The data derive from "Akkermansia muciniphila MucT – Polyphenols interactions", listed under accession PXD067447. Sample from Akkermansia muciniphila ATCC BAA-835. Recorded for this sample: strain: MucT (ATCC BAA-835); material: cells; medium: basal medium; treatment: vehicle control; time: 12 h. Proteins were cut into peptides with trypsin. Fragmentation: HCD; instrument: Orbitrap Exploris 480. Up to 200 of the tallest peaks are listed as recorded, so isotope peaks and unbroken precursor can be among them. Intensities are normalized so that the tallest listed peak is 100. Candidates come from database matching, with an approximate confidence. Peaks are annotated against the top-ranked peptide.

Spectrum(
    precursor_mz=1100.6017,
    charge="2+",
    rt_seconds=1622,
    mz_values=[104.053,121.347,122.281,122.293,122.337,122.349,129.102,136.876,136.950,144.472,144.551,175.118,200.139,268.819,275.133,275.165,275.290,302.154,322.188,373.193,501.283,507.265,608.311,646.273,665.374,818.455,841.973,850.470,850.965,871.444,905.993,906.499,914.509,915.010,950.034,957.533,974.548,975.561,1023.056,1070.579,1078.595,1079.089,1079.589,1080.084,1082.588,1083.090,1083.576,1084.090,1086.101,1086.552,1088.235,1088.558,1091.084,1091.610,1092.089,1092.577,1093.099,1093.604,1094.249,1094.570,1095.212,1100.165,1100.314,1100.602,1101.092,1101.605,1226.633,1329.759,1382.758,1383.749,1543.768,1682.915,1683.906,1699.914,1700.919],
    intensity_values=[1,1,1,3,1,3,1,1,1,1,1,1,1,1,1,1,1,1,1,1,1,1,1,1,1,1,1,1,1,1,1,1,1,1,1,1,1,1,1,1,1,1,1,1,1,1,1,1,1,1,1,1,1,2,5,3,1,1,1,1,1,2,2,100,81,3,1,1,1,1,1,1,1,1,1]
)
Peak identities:
m/z 175.118: y1+
m/z 322.188: y2+
m/z 507.265: y4+
m/z 608.311: y5+
m/z 818.455: y7+
m/z 974.548: y8+
m/z 1329.759: y11+
m/z 665.374: y11++
m/z 1699.914: y15+
m/z 850.470: y15++
m/z 914.509: y16++
m/z 950.034: y17++
m/z 302.154: b3+
m/z 373.193: b4+
m/z 501.283: b5+
m/z 871.444: b9+
m/z 1226.633: b12+
m/z 1382.758: b13+
m/z 957.533: y8-NH3+
m/z 1086.552: y9-NH3+
m/z 1682.915: y15-NH3+
m/z 905.993: y16-NH3++
m/z 1091.610: prec-H2O++
m/z 1092.089: prec-NH3++
m/z 1100.602: prec++
m/z 200.139: AK internal
m/z 104.053: immonium M
m/z 850.965: y15++ isotope
m/z 906.499: y16-NH3++ isotope
m/z 915.010: y16++ isotope
m/z 1683.906: y15-NH3+ isotope
m/z 1700.919: y15+ isotope
Top candidate: GLMAKPSGEIIERPITANFR
Conf.: very strong
Mods: none; Elemental formula: C97H162N28O28S; Calculated monoisotopic mass: 2199.1834 Da; Mass error: +2.5 ppm; Intensity explained: 52%; Cleavages seen: 10 of 19; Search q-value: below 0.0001; Protein: DNA-directed RNA polymerase subunit beta' (rpoC, B2UQY1); Residues: 747-766